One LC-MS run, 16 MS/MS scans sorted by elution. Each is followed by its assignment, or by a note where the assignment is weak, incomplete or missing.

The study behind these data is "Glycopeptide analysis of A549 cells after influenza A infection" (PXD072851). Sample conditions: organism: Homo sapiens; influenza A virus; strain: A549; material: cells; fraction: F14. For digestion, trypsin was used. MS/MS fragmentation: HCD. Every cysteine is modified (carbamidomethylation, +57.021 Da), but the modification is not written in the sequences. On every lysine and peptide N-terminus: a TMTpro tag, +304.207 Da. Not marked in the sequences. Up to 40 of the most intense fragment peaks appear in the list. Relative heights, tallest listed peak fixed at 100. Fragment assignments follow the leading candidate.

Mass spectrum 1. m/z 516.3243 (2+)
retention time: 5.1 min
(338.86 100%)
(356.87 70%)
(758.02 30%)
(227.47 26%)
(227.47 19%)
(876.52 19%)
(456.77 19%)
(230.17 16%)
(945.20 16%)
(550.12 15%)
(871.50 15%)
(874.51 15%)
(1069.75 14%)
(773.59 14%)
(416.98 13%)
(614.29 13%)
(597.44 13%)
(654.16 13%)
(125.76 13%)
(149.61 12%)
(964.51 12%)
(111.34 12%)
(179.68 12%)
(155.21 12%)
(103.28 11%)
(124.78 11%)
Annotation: none
Assignment: not identified
Precursor neutral mass: 1030.634 Da

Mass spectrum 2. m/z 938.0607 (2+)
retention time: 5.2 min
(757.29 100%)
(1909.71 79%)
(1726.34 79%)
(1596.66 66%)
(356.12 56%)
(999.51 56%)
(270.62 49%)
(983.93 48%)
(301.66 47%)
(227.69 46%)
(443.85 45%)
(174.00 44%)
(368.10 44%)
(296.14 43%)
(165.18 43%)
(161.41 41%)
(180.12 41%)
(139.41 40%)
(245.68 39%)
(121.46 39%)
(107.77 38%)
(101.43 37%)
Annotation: none
Assignment: none found
Precursor neutral mass: 1874.107 Da

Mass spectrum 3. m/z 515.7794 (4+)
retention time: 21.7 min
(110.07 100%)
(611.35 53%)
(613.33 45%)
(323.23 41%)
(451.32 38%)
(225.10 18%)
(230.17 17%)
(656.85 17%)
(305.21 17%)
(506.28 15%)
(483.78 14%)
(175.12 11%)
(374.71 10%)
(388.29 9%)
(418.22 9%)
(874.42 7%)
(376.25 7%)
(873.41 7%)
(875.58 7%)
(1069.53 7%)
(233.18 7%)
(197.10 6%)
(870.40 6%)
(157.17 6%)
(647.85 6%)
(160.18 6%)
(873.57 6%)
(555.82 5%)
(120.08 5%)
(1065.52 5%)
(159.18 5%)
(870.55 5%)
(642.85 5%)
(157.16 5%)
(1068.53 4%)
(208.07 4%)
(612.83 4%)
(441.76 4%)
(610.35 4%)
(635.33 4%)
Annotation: none
Assignment: unknown
Precursor neutral mass: 2059.088 Da

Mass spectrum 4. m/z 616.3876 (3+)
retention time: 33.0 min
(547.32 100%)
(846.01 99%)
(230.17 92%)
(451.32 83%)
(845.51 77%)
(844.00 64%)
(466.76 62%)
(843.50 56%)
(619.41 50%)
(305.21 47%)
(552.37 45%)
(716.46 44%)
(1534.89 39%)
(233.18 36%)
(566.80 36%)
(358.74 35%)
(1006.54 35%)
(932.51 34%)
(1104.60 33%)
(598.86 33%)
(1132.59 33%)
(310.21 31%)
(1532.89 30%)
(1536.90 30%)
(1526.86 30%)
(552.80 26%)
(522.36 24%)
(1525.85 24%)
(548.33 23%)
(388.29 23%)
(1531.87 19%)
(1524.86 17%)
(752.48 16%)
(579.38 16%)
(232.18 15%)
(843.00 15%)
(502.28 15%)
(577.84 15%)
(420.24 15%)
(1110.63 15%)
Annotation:
y1: 451.32
y8: 1110.63
y8-NH3²⁺: 547.32
cleaved tag: 305.21
Assignment: KSAATSLEK (confidence 0.30)
Precursor neutral mass: 1846.141 Da

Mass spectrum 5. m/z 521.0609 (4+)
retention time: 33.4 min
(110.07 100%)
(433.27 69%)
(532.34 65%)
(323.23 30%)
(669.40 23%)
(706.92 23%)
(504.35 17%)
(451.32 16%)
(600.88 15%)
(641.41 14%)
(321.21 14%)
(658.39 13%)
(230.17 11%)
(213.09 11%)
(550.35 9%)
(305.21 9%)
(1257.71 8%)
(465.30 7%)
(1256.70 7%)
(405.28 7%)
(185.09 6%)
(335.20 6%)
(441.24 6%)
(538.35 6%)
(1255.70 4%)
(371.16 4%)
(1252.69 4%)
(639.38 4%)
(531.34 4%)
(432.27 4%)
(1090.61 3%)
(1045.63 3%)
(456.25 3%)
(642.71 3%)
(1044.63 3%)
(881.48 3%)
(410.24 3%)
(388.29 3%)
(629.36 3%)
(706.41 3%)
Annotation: none
Assignment: not identified
Precursor neutral mass: 2080.214 Da

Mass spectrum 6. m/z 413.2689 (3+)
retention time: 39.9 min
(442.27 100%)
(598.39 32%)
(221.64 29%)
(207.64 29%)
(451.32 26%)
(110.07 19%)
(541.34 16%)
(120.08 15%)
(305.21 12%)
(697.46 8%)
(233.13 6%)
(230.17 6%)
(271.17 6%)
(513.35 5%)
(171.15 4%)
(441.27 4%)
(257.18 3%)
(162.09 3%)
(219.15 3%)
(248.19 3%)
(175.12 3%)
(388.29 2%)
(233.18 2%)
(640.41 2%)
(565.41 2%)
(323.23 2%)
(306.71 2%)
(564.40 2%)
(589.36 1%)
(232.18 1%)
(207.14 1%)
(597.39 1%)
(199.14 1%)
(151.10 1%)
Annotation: none
Assignment: no peptide assigned
Precursor neutral mass: 1236.785 Da

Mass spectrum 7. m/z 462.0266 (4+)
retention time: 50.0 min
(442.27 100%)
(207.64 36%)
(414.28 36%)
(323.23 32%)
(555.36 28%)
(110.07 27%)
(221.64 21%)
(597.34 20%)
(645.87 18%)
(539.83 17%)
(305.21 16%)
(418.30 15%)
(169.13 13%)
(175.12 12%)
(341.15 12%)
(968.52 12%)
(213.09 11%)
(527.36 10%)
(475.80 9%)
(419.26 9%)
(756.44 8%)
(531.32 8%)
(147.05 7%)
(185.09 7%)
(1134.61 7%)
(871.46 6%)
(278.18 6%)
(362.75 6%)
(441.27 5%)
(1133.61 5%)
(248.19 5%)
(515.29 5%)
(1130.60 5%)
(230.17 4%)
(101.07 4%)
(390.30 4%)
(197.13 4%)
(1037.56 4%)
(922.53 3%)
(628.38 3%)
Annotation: none
Assignment: unknown
Precursor neutral mass: 1844.077 Da

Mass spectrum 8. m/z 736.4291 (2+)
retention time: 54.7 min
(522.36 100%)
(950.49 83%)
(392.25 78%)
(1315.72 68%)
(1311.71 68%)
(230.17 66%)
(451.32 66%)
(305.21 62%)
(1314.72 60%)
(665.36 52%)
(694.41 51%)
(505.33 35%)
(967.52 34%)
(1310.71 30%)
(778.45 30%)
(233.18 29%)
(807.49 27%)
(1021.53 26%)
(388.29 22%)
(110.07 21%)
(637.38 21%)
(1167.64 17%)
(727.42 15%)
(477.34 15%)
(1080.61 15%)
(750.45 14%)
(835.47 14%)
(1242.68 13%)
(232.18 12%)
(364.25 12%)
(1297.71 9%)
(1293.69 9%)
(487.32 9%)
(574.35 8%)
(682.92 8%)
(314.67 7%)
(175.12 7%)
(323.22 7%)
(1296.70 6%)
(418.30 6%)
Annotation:
y1: 451.32
y5: 967.52
y6: 1080.61
b1: 392.25
b2: 505.33
b6: 1021.53
y5-NH3: 950.49
b2-H2O: 487.32
a1: 364.25
a2: 477.34
precursor-H2O²⁺: 727.42
cleaved tag: 305.21
Assignment: SLTNDWK (confidence 0.15) / LCSLNEK (confidence 0.15) / SIDNWTK (confidence 0.05)
Another sequence also explains some of the peaks.
Precursor neutral mass: 1470.844 Da

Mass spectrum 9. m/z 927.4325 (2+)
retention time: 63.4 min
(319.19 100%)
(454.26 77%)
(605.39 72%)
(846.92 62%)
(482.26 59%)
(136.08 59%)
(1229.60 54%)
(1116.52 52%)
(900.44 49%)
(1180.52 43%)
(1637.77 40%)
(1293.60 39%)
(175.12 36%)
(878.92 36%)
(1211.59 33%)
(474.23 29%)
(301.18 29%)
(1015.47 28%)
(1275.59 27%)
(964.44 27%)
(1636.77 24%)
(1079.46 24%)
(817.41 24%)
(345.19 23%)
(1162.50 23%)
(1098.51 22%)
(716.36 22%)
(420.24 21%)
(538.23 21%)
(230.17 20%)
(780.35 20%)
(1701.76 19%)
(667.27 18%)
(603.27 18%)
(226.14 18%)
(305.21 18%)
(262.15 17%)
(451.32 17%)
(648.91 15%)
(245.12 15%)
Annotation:
y1: 175.12
y2: 262.15
y4: 538.23
y5: 667.27
y6: 780.35
y2-NH3: 245.12
y3-CH4SO: 345.19
y4-CH4SO: 474.23
y5-CH4SO: 603.27
y6-CH4SO: 716.36
y7-CH4SO: 817.41
y8-CH4SO: 964.44
Imm-Y: 136.08
cleaved tag: 305.21
Assignment: YQTEM[Oxidation]TLEEM[Oxidation]SR (confidence 0.75)
Precursor neutral mass: 1852.850 Da

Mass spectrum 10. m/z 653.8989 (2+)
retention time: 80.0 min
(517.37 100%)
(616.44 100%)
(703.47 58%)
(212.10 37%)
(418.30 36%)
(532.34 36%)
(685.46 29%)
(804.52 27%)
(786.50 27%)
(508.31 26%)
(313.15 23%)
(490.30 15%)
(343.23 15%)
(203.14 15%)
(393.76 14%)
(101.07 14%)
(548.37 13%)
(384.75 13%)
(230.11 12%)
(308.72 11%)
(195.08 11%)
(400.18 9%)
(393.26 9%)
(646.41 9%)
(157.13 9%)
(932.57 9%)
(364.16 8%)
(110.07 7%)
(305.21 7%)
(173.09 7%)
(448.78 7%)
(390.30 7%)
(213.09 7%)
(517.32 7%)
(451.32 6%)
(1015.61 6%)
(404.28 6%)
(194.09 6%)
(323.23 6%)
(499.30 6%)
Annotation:
y2: 203.14
b1: 418.30
b2: 517.37
b3: 616.44
b4: 703.47
b5: 804.52
b6: 932.57
b4-H2O: 685.46
b5-H2O: 786.50
b7-H2O: 1015.61
a1: 390.30
int. TA: 173.09
int. TQ-H2O: 212.10
int. TQ: 230.11
Imm-Q: 101.07
cleaved tag: 305.21
Assignment: LVVSTQTALA (confidence 0.95)
Formula: C52[13C]7H104N12[15N]2O18
Explained intensity: 64%
Bond coverage: 7 of 9
Precursor neutral mass: 1305.783 Da

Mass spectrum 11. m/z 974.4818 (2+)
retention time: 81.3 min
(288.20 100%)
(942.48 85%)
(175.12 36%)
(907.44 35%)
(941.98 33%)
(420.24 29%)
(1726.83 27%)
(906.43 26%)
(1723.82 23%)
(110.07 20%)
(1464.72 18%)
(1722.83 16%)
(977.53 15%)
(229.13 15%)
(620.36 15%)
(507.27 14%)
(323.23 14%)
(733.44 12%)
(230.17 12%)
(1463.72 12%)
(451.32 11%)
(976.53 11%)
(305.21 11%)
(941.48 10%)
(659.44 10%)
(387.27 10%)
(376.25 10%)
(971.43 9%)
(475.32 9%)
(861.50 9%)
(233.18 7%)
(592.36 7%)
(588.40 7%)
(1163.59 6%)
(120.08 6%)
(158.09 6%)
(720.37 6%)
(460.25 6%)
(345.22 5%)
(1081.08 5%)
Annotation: none
Assignment: unknown
Precursor neutral mass: 1946.949 Da

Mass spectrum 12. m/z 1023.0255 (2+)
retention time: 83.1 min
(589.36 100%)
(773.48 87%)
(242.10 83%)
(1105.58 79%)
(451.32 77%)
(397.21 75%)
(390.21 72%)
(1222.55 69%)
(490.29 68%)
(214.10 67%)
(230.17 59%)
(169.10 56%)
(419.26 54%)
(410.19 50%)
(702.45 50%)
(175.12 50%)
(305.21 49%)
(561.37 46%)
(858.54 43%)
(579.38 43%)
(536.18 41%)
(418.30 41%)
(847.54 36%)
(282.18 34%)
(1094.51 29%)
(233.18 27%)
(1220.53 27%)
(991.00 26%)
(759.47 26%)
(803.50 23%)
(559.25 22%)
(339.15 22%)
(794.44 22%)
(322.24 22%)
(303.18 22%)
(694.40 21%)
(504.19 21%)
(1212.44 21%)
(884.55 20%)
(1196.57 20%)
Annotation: none
Assignment: none found
Precursor neutral mass: 2044.036 Da

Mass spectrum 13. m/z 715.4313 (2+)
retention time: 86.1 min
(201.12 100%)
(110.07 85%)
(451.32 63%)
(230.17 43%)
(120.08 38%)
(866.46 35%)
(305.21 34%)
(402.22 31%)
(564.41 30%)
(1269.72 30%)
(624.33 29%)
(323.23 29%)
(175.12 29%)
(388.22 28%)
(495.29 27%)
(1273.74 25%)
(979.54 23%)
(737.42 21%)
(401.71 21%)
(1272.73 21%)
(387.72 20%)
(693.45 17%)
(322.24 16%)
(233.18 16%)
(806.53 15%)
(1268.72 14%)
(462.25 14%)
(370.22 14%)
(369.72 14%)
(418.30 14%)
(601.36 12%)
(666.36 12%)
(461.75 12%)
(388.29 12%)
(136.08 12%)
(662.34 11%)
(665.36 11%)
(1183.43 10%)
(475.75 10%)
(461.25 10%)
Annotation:
y1: 451.32
y2: 564.41
y3: 693.45
y4: 806.53
b3: 624.33
b4: 737.42
b5: 866.46
b6: 979.54
Imm-F: 120.08
cleaved tag: 305.21
Assignment: DGFLELK (confidence 0.55)
Precursor neutral mass: 1428.848 Da

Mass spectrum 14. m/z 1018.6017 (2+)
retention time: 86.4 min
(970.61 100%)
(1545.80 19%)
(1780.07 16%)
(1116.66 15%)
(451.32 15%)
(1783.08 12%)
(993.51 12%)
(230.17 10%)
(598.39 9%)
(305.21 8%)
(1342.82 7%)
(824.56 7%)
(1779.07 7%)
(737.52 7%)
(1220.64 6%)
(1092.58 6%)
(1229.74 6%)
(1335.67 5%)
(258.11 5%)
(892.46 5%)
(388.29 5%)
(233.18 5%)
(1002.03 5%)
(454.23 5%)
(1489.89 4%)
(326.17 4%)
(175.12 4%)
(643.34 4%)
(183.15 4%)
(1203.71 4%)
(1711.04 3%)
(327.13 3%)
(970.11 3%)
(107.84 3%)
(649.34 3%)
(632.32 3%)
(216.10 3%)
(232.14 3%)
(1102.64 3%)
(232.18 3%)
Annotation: none
Assignment: unassigned
Precursor neutral mass: 2035.189 Da

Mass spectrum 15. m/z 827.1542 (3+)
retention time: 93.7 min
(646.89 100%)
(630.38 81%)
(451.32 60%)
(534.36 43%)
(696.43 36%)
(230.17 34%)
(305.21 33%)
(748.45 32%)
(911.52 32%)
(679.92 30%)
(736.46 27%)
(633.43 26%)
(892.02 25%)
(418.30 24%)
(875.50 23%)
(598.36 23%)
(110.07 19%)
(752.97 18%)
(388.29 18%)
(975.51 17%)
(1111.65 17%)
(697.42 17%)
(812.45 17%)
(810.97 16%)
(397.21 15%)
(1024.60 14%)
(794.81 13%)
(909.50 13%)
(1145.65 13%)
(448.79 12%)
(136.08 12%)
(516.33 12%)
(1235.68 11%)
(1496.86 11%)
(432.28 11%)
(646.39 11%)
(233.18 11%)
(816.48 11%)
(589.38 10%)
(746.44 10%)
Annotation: none
Assignment: unidentified
Precursor neutral mass: 2478.441 Da

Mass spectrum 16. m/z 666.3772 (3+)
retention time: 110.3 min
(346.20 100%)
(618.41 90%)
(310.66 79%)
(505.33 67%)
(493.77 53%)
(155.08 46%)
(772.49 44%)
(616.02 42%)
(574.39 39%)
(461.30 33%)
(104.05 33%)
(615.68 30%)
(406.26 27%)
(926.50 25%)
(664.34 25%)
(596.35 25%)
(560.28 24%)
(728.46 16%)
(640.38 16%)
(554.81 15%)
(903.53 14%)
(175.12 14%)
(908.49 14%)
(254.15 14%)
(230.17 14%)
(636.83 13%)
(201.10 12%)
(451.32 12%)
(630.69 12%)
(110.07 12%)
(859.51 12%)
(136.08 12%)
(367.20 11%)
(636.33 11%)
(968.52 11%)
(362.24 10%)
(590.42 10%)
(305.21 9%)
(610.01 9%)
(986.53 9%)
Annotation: none
Assignment: no reliable match
Precursor neutral mass: 1996.110 Da